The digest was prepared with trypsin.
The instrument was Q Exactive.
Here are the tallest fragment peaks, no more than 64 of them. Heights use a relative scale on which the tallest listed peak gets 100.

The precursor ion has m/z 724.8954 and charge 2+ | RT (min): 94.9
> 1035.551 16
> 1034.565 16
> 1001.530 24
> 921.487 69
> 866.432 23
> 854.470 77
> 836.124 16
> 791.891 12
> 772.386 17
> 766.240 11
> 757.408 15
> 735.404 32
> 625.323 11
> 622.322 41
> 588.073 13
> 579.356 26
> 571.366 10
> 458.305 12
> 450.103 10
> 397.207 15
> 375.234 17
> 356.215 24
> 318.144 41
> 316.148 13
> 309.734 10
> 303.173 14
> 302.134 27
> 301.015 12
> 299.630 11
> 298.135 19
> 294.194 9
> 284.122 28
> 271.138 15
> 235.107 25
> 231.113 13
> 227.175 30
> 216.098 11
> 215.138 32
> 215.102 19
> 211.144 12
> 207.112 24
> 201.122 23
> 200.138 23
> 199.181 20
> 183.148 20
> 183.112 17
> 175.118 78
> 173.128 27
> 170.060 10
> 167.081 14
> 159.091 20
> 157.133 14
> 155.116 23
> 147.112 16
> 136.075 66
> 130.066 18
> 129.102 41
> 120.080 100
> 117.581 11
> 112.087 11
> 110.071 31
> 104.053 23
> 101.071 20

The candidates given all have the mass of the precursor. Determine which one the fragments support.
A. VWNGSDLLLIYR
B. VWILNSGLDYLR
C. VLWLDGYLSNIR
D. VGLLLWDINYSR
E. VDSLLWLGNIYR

E fits best. A count of matched b and y ions gives 1 for A, 1 for B, 1 for C, 1 for D and 7 for E.

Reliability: secure, 99%
Matched peaks: 112.09: immonium R-NH3 | 136.08: immonium Y | 159.09: immonium W | 175.12: y1 | 215.10: b2 | 284.12: b3-H2O | 298.14: internal-DSL-H2O | 302.13: b3 | 316.15: internal-DSL | 397.21: b4-H2O | 622.32: y5 | 735.40: y6 | 921.49: y7 | 1034.57: y8